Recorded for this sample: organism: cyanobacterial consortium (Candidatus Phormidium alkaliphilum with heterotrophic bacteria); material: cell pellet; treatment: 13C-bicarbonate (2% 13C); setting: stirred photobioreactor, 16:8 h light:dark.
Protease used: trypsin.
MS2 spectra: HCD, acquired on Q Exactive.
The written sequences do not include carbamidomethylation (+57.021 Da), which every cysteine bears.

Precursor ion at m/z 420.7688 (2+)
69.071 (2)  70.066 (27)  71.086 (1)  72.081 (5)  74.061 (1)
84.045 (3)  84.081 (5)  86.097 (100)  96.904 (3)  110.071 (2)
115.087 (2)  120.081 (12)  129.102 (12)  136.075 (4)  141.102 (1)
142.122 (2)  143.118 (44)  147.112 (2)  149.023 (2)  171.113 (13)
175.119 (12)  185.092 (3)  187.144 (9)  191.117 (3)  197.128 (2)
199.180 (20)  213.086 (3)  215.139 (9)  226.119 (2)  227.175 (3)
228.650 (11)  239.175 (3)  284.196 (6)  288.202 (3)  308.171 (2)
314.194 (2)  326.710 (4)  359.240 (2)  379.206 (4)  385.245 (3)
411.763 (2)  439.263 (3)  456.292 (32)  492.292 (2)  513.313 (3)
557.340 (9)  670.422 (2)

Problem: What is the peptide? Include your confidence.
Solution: GLLTPALR 0.99

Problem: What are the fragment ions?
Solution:
ion	m/z
y1	175.119
y2	288.202
y3	359.240
y4	456.292
y4 2+	228.650
y5	557.340
y6	670.422
b2	171.113
b3	284.196
b4	385.245
y4-NH3	439.263
y6-H2O 2+	326.710
a2	143.118
precursor-H2O 2+	411.763
int. LT-CO	187.144
int. LT-H2O	197.128
int. LL-CO	199.180
int. LT	215.139
int. LL	227.175
immonium P	70.066
immonium T	74.061
immonium L/I	86.097